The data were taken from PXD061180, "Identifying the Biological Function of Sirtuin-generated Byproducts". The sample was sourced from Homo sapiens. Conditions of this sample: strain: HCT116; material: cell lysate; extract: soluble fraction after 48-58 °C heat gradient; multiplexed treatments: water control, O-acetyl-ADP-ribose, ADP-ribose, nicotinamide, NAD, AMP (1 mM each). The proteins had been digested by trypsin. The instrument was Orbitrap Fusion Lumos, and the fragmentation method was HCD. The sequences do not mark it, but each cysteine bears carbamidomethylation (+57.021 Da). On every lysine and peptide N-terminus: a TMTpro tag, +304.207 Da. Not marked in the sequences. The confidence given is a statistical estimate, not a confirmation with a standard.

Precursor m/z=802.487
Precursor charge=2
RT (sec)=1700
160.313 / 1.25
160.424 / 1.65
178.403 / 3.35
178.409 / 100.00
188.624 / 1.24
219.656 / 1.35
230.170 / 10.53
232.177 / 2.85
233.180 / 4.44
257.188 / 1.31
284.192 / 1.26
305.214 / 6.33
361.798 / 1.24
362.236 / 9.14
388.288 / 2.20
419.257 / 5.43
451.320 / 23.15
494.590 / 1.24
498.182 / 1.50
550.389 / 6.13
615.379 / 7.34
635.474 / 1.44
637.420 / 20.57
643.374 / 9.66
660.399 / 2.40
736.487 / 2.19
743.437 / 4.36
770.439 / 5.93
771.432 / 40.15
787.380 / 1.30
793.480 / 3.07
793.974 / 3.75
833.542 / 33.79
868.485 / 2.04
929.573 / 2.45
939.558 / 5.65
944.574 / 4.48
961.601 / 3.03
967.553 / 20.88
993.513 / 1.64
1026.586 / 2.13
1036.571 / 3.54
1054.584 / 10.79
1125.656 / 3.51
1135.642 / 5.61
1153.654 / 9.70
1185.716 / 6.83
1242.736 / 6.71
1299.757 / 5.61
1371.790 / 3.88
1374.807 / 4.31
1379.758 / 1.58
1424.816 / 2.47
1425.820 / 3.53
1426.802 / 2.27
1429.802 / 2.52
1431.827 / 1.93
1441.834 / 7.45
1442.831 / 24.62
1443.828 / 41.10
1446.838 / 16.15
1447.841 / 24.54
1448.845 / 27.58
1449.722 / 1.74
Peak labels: 451.320: y1 +K; 550.389: y2 +V; 637.420: y3 +S; 736.487: y4 +V; 833.542: y5 +P; 961.601: y6 +Q; 1185.716: y8 +E(-h2o)I; 1242.736: y9 +G; 362.236: b1 +G; 419.257: b2 +G; 643.374: b4 +E(-h2o)I; 771.432: b5 +Q; 868.485: b6 +P; 967.553: b7 +V; 1054.584: b8 +S; 1153.654: b9 +V; 944.574: y6-NH3; 1036.571: b8-H2O; 1135.642: b9-H2O; 615.379: a4; 743.437: a5; 939.558: a7; 1026.586: a8; 1125.656: a9; 793.480: p-H2O++; 793.974: p-NH3++; 305.214: tag ion
Match: GGE(-h2o)IQPVSVK (90%)
Theoretical neutral mass: 1602.9590 Da
Matched intensity: 45%
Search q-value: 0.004
Source protein: 10 kDa heat shock protein, mitochondrial (HSPE1, P61604)
Residues: 57-66
Protein's organism: Homo sapiens
Measured neutral mass: 1602.959 Da
Order not shown by the fragments: E3-I4